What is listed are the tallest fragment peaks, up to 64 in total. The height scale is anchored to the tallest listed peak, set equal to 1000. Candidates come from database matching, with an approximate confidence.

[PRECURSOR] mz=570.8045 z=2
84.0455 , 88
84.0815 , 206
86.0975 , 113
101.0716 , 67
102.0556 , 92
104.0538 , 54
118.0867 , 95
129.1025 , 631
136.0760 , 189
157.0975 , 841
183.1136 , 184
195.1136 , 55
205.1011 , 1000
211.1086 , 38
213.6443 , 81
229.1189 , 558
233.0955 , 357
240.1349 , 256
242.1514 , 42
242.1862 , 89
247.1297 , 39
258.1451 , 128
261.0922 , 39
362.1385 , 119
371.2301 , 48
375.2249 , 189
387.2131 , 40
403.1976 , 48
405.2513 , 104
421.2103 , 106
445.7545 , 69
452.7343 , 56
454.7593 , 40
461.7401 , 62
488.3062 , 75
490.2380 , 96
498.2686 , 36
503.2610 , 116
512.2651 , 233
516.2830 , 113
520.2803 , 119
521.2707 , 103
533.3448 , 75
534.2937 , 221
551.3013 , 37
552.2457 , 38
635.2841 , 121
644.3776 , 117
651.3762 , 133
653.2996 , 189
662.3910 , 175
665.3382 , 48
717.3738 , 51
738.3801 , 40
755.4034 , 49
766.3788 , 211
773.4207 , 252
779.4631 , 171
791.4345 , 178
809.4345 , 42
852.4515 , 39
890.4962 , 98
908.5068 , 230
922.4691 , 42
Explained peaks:
- y1 +V, 118.09
- y2 +E, 247.13
- y3 +K, 375.22
- y4 +L, 488.31
- y5 +Y, 651.38
- y6 +K, 779.46
- y7 +E, 908.51
- y7^2, 454.76
- y8^2 +M, 520.28
- b2 +TM, 233.10
- b3 +E, 362.14
- b4 +K, 490.24
- b5 +Y, 653.30
- b6 +L, 766.38
- b8^2 +KE, 512.27
- y2-18, 229.12
- y7-18, 890.50
- y7-18^2, 445.75
- b5-18, 635.28
- b8-18^2, 503.26
- a2, 205.10
- internal EK-18, 240.13
- internal LK, 242.19
- internal EK, 258.15
- internal ME, 261.09
- internal LKE, 371.23
- internal EKY-18, 403.20
- internal KYL, 405.25
- internal EKY, 421.21
- internal KYLK, 533.34
- internal EKYL, 534.29
- E-18 immonium, 84.05
- K-17 immonium, 84.08
- L/I immonium, 86.10
- E immonium, 102.06
- M immonium, 104.05
- Y immonium, 136.08
Putative peptide: TMEKYLKEV
Match confidence: very high
Formula: C51H85N11O16S
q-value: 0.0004
Source protein: Choline kinase alpha (CHKA, P35790)
Species: Homo sapiens

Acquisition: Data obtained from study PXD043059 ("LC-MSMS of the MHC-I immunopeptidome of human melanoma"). Sample from Homo sapiens. Sample conditions: extract: MHC class I immunoprecipitated peptides. Protease: none. The peptides were measured on orbitrap.